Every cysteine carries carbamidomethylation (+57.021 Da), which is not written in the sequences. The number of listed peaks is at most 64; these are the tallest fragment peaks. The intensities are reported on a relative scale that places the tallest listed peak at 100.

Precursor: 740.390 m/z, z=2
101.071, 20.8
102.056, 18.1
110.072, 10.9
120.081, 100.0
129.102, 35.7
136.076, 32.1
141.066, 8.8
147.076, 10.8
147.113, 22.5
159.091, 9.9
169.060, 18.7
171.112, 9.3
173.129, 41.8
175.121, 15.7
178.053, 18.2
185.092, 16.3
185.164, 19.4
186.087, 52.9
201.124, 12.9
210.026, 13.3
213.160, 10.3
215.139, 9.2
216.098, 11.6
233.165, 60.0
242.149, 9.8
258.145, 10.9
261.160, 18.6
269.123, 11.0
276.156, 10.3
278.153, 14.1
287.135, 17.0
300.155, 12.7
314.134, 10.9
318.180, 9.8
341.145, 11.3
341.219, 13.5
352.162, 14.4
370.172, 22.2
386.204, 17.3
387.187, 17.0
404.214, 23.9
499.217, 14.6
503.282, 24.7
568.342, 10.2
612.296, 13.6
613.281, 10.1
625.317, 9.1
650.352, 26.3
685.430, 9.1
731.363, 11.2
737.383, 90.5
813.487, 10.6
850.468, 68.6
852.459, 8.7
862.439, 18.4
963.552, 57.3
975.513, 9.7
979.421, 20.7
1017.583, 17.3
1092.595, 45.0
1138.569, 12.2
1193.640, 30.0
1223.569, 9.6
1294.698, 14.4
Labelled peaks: [(101.071, "immonium Q"), (102.056, "immonium E"), (120.081, "immonium F"), (129.102, "y1-H2O+"), (147.113, "y1+"), (169.060, "b2-NH3+"), (173.129, "int LS-CO"), (186.087, "b2+"), (201.124, "int LS"), (216.098, "int NT"), (258.145, "y2-H2O+"), (269.123, "b3-H2O+"), (276.156, "y2+"), (287.135, "b3+"), (370.172, "b4-H2O+"), (386.204, "y3-H2O+"), (387.187, "y3-NH3+"), (404.214, "y3+"), (499.217, "b5-H2O+"), (503.282, "y4+"), (612.296, "b6-H2O+"), (613.281, "b6-NH3+"), (650.352, "y5+"), (737.383, "y6+"), (850.468, "y7+"), (963.552, "y8+"), (1092.595, "y9+"), (1193.640, "y10+"), (1294.698, "y11+")]
Assignment: ANTTELLSFVQEK
How sure: high, 99%
Other contenders: nothing close
Elemental formula: C65H106N16O23
Explained intensity: 63%
Bonds covered: 11 of 12
From protein: Ras-interacting protein 1 (RASIP1, Q5U651)
Protein positions: 651-663
Organism: Homo sapiens
Observed mass: 1478.765 Da
Residues whose order the peaks leave open: A1-N2

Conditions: The material is from Homo sapiens. Sample conditions: strain: HUVEC; material: endothelial cell lysate immunoprecipitate; method: nanoLC-MS/MS Q Exactive, label-free DDA. Spectra were acquired by HCD fragmentation.